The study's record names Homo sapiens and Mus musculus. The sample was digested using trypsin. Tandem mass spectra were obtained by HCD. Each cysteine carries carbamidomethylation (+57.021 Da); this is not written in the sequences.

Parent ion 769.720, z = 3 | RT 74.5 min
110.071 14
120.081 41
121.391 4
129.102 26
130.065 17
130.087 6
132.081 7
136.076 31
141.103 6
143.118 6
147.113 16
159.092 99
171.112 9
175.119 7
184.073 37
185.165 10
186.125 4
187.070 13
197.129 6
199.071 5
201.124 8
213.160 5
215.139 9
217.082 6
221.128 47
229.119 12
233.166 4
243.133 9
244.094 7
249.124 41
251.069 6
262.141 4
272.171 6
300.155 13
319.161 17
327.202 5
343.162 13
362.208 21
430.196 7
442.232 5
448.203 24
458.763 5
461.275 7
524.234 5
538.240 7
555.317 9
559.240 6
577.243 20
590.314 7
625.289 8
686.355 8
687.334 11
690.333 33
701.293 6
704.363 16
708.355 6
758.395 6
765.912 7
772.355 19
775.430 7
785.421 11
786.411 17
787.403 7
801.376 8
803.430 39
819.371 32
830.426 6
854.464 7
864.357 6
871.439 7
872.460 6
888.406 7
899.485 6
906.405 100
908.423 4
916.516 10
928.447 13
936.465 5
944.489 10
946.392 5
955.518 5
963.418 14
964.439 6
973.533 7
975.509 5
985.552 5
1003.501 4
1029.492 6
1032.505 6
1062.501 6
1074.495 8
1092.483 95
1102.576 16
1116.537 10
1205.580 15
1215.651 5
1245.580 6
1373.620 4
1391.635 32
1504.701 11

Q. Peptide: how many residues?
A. The peptide has 20 residues.

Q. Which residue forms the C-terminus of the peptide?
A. The residue is lysine (K).

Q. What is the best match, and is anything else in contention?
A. TFLVENVIGEIWSELEEGDK, probability 0.99

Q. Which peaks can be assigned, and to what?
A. 906.405 [y8], 159.092 [immonium W], 1092.483 [y9], 221.128 [a2], 120.081 [immonium F], 249.124 [b2], 803.430 [b7], 690.333 [y6], 819.371 [y7], 1391.635 [y12], 129.102 [y1-H2O], 448.203 [y4], 362.208 [b3], 577.243 [y5], 786.411 [b7-NH3], 319.161 [y3], 147.113 [y1], 704.363 [b6], 1102.576 [b10], 1205.580 [y10], 187.070 [int(GE)], 343.162 [int(VEN)], 300.155 [int(IGE)], 229.119 [int(VE)], 687.334 [b6-NH3], 785.421 [b7-H2O], 1504.701 [y13], 916.516 [b8], 185.165 [int(LV-CO)], 215.139 [int(EI-CO)], 171.112 [int(IG)], 243.133 [int(EI)], 686.355 [b6-H2O], 201.124 [int(VE-CO)], 973.533 [b9], 430.196 [y4-H2O], 538.240 [y9-NH3 2+], 590.314 [b5], 244.094 [int(EN)], 461.275 [b4], 888.406 [y8-H2O], 775.430 [a7], 559.240 [y5-H2O], 130.087 [y1-NH3], 217.082 [int(SE)], 899.485 [b8-NH3], 143.118 [int(IG-CO)], 955.518 [b9-H2O], 327.202 [int(NVI)], 213.160 [int(LV)], 199.071 [int(SE-H2O)], 442.232 [int(VENV)], 1215.651 [b11], 1373.620 [y12-H2O], 262.141 [y2]

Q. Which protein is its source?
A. Heat shock 70 kDa protein 12A (HSPA12A, O43301, Homo sapiens), residues 291 to 310 (shared; other genes: 1).